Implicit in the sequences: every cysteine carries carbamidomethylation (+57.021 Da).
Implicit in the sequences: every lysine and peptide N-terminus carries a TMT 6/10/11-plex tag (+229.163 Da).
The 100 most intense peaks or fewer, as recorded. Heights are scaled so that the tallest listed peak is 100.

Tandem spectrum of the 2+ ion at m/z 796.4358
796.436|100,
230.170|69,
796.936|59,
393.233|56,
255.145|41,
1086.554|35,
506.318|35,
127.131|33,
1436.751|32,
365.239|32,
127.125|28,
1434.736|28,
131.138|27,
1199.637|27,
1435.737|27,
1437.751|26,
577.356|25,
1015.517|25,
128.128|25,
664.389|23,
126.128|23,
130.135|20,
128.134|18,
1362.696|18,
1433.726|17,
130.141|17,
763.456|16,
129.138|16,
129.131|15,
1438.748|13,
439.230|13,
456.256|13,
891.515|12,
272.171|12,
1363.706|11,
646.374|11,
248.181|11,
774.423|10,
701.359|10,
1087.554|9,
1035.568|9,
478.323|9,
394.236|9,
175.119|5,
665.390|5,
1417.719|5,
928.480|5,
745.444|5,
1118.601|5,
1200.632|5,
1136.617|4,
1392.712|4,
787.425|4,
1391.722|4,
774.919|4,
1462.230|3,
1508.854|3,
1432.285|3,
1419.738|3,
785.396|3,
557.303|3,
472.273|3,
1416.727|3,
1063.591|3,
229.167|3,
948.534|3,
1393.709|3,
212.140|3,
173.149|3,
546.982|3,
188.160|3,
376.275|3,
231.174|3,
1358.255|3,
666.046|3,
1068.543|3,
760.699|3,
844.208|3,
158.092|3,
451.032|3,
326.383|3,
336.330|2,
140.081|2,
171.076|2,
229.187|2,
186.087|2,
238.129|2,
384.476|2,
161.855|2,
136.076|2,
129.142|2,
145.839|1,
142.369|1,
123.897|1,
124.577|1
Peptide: YIASVQGSTPSPR
Probability correct: 0.99
Formula: C67[13C]4H115N18[15N]O22 | Calculated monoisotopic mass: 1590.8569 Da | Error: +0.1 ppm | Intensity explained: 76% | Cleavages seen: 11 of 12 | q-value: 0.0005 | Protein: E3 SUMO-protein ligase RanBP2 (RANBP2, P49792) | Residues whose order the peaks leave open: P10-S11
Peak assignments: 796.436 precursor++; 230.170 intact tag; 796.936 precursor++ M+1; 393.233 b1+; 255.145 y2-NH3+; 1086.554 y11+; 506.318 b2+; 127.131 reporter ion; 365.239 a1+; 127.125 reporter ion; 131.138 reporter ion; 1199.637 y12+; 577.356 b3+; 1015.517 y10+; 128.128 reporter ion; 664.389 b4+; 126.128 reporter ion; 130.135 reporter ion; 128.134 reporter ion; 130.141 reporter ion; 763.456 b5+; 129.138 reporter ion; 129.131 reporter ion; 439.230 y4-NH3+; 456.256 y4+; 891.515 b6+; 272.171 y2+; 646.374 b4-H2O+; 701.359 y7+; 1087.554 y11+ M+1; 1035.568 b8+; 478.323 a2+; 394.236 b1+ M+1; 175.119 y1+; 665.390 b4+ M+1; 928.480 y9+; 745.444 b5-H2O+; 1118.601 b9-H2O+; 1200.632 y12+ M+1; 1136.617 b9+; 787.425 precursor-H2O++; 557.303 y5+; 948.534 b7+; 231.174 intact tag M+1; 1068.543 y11-H2O+; 158.092 y1-NH3+; 186.087 QG internal; 136.076 imm. Y; 129.142 reporter ion

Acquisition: The analysed material came from Homo sapiens. Sample conditions: material: lung tissue; clinical group: never-smoker lung adenocarcinoma without EGFR or ALK alteration; extract: tryptic peptides, high-pH reversed-phase fraction, global proteome; fraction: 2. The digesting enzyme was trypsin. Acquisition details: instrument Q Exactive, fragmentation HCD.